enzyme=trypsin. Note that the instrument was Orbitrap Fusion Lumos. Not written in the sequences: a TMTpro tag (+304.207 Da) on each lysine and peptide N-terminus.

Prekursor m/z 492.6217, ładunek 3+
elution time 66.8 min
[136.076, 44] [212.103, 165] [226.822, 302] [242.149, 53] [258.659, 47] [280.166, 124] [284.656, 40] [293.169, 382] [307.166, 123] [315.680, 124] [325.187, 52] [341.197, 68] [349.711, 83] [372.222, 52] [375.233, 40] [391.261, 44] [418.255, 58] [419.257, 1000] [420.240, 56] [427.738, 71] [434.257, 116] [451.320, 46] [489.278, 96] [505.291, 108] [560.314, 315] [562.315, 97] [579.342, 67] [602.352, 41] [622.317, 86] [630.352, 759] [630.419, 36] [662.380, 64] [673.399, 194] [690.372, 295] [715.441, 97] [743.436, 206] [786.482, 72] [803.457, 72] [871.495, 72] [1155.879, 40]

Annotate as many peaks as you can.
| m/z | ion |
|---|---|
| 560.314 | y5 |
| 690.372 | b4 |
| 673.399 | y6 |
| 434.257 | b1 |
| 505.291 | b2 |
| 562.315 | b3 |
| 489.278 | y4 |
| 786.482 | y7 |
| 803.457 | b5 |
| 662.380 | a4 |
| 375.233 | y3 |

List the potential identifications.
EAGQLLANSLR (prob. 0.99)

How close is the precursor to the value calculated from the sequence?
By calculation the m/z is 492.6216, which means an error of +0.3 ppm.

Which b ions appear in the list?
b1, b2, b3, b4 and b5.